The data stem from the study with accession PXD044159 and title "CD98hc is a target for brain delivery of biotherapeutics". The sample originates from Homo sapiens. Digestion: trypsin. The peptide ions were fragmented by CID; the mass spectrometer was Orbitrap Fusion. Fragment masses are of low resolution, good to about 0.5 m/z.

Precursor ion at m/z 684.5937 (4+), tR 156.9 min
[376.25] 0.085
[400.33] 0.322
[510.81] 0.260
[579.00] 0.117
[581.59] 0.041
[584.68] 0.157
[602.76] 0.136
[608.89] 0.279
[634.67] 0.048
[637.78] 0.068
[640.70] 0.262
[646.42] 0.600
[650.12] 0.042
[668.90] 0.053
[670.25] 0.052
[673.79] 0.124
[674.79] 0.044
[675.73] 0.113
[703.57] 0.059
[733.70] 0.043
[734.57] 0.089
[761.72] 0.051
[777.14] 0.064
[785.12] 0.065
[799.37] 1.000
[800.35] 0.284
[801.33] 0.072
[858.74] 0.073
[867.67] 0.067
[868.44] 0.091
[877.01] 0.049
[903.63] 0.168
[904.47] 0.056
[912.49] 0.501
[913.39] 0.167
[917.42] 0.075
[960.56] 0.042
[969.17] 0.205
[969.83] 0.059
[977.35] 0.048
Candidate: [+229.1629]-ANC[+57.0215]SDNEFTQALTAAIPPESLTR - probable
Modified residues: a TMT 6/10/11-plex tag on the N-terminus and carbamidomethylation on C3
Error: +0.8 ppm
Share of listed intensity explained: 52%
Bond coverage: 5 of 22
Source protein: MICOS complex subunit MIC60 (IMMT, Q16891)
Position in protein: 601-623
Measured neutral mass: 2734.346 Da
Order not shown by the fragments: A1-E7, T9-A14, P17-R23
Ions assigned: 799.37: y7, 400.33: y7 2+, 912.49: y8, 785.12: y15 2+, 858.74: y16 2+, 510.81: b7 2+, 877.01: b14 2+, 969.17: b16 2+, 903.63: b15-H2O 2+, 734.57: y14 2+ or b11 2+, 800.35: y7 isotope, 913.39: y8 isotope